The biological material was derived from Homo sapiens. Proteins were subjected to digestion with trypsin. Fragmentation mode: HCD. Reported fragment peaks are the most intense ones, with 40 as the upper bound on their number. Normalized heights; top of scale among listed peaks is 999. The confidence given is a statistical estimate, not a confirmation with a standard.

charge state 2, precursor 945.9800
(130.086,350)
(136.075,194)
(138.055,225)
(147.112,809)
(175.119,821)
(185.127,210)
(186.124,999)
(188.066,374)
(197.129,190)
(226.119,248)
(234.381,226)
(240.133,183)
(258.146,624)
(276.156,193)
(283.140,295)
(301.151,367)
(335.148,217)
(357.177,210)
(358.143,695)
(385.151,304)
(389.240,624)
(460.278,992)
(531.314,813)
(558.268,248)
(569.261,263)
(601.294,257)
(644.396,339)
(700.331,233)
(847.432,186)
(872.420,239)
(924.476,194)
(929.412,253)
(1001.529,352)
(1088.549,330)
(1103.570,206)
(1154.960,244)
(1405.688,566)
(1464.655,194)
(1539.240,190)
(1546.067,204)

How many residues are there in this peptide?
Number of residues: 18.

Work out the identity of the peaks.
int(GK) at 186.124, y(4)+ at 460.278, y(5)+ at 531.314, y(1)+ at 147.112, int(PME) at 358.143, y(3)+ at 389.240, y(2)-H2O+ at 258.146, y(13)+ at 1405.688, b(2)+ at 188.066, b(3)+ at 301.151, y(9)+ at 1001.529, y(1)-NH3+ at 130.086, y(6)+ at 644.396, y(10)+ at 1088.549, b(3)-H2O+ at 283.140, b(6)+ at 601.294, b(9)-H2O+ at 872.420, int(LA) at 185.127, y(2)+ at 276.156

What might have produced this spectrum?
(carb)-GSLGKDTTSPMELAALEK (prob. 99%)

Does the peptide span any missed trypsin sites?
The peptide has 1, after K5.

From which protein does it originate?
Phosphofurin acidic cluster sorting protein 1 (PACS1, Q6VY07), residues 422 to 439.

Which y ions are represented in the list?
y1, y2, y3, y4, y5, y6, y9, y10 and y13.

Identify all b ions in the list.
b2, b3 and b6.